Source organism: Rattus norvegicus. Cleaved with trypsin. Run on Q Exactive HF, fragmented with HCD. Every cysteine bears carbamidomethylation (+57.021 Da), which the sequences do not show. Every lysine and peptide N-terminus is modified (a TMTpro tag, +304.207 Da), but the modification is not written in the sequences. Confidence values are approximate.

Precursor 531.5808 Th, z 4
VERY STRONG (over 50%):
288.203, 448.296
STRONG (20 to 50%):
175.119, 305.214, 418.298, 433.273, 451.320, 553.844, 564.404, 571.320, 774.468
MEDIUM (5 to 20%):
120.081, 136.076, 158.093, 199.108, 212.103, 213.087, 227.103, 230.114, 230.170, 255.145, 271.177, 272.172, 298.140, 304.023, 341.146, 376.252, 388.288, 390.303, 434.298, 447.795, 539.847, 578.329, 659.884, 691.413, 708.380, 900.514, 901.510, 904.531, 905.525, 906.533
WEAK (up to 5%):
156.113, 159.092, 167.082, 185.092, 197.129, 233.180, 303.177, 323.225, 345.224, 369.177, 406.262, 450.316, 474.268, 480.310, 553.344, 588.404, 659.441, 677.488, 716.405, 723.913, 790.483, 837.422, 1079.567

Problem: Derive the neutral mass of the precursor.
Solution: Neutral mass = 4 × (m/z − 1.00728) = 2122.294 Da.

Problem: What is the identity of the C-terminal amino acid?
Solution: Lysine, i.e. K.

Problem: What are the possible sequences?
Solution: TGKPNPDQLLK [99%]

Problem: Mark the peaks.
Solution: [(451.320, "y1"), (564.404, "y2"), (677.488, "y3"), (406.262, "b1"), (448.296, "b3 2+"), (553.844, "b5 2+"), (659.884, "b7 2+"), (723.913, "b8 2+"), (434.298, "y1-NH3"), (341.146, "int(PDQ)"), (305.214, "tag ion")]